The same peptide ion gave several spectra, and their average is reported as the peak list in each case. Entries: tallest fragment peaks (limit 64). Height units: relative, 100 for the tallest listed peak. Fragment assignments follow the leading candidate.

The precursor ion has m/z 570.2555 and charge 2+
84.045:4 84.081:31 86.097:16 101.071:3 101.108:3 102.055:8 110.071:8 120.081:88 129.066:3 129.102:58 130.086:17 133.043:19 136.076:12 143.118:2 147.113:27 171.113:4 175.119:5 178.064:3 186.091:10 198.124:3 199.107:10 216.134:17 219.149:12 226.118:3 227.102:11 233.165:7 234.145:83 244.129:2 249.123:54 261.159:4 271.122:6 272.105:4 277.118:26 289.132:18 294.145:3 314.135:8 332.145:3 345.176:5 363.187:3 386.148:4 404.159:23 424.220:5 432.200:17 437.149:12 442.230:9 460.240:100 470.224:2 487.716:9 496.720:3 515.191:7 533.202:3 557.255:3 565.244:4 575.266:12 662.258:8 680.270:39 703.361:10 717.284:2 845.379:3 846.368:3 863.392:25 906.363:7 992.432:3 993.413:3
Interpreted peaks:
mz,ion
147.113,y1
234.145,y2
363.187,y3
460.240,y4
575.266,y5
703.361,y6
863.392,y7
432.200,y7(2+)
992.432,y8
496.720,y8(2+)
277.118,b2
437.149,b3
565.244,b4
680.270,b5
906.363,b7
129.102,y1-H2O
130.086,y1-NH3
216.134,y2-H2O
345.176,y3-H2O
442.230,y4-H2O
557.255,y5-H2O
845.379,y7-H2O
846.368,y7-NH3
487.716,y8-H2O(2+)
662.258,b5-H2O
249.123,a2
199.107,internal PE-CO
227.102,internal PE
244.129,internal KD
289.132,internal C(cam)K
314.135,internal PES
404.159,internal C(cam)KD
470.224,internal KDPE
533.202,internal EC(cam)KD
84.045,imm. E-H2O
84.081,imm. K-NH3
101.108,imm. K
102.055,imm. E
120.081,imm. F
133.043,imm. C(cam)
Suggested sequence: FEC(cam)KDPESK
Confidence: firm
Formula: C48H74N12O18S
Calculated monoisotopic mass: 1138.4965 Da
Explained intensity: 86%
Source protein: Metal-binding protein ZinT (zinT, P76344)
Residues: 149-157
Protein's organism: Escherichia coli

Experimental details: Organism of origin: Escherichia coli. Peptides were fragmented with HCD.